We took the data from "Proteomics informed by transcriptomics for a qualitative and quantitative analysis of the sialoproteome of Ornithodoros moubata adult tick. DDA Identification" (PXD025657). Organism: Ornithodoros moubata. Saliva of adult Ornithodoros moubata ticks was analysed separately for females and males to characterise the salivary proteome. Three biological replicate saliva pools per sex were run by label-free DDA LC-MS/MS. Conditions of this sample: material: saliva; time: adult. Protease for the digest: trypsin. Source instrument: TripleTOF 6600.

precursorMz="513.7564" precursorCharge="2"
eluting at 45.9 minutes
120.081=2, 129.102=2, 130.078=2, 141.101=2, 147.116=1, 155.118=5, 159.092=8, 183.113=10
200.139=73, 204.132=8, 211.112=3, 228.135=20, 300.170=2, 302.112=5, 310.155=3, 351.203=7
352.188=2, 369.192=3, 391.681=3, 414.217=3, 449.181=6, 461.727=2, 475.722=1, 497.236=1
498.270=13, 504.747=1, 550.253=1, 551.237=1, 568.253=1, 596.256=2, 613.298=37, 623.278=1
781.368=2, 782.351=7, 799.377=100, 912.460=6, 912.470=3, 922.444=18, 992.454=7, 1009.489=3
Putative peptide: NLWDFFGK - near certain, 99%
Modified residues: none
Formula: C51H67N11O12
Precursor mass error: +1.1 ppm
From protein: Heme lipoprotein (A0A1Z5LBS2)
Position in protein: 11-18
Taxon: Ornithodoros moubata
Observed mass: 1025.498 Da
Residues the ladder does not order: G7-K8
Peak annotations: 120.081 immonium F | 129.102 y1-H2O | 159.092 immonium W | 200.139 a2 | 204.132 y2 | 228.135 b2 | 300.170 internal LW | 302.112 internal WD | 351.203 y3 | 391.681 y6-NH3++ | 414.217 b3 | 449.181 internal WDF | 498.270 y4 | 504.747 prec-H2O++ | 613.298 y5 | 781.368 y6-H2O | 782.351 y6-NH3 | 799.377 y6 | 912.460 y7